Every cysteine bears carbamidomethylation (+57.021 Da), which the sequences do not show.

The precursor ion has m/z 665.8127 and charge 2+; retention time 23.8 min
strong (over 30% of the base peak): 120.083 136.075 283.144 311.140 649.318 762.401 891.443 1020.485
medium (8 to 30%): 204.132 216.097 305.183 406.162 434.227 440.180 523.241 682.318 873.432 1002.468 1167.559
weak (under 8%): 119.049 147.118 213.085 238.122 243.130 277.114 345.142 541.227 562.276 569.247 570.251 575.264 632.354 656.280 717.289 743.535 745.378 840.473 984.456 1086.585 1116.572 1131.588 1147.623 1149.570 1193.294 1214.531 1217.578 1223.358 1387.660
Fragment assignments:
ion	m/z
Imm-F	120.08
Imm-Y	136.08
y2	204.13
internal SQ	216.10
a2	283.14
y3	305.18
b2	311.14
internal SQE	345.14
internal FEE	406.16
y4	434.23
b3	440.18
y5	562.28
y6	649.32
b5	682.32
y7-NH3	745.38
y7	762.40
y8-H2O	873.43
y8	891.44
y9-H2O	1002.47
y9	1020.49
y10	1167.56
Sequence: YFEEISQETGK
Confidence in the match: very high
Not ruled out: none in contention
Chemical formula: C59H87N13O22 | Theoretical neutral mass: 1329.6089 Da | Precursor error: +1.5 ppm | Matched intensity: 86% | Backbone bonds with an ion: 9 of 10 | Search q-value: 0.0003 | Protein match: Eukaryotic peptide chain release factor subunit 1-3 (LOC101494873, A0A1S2XS57) | Position in protein: 290-300 | Species: Cicer arietinum | Neutral mass: 1329.611 Da

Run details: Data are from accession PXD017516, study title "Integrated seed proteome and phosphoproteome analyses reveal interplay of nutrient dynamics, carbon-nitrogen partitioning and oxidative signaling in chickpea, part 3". In terms of species, the sample is from Cicer arietinum. Phenol extraction with methanolic ammonium acetate precipitation, TFE-based in-solution trypsin digestion, TiO2 phosphopeptide enrichment; LC-MS/MS on TripleTOF 6600. The peptides result from digestion with trypsin. Spectra from TripleTOF 6600.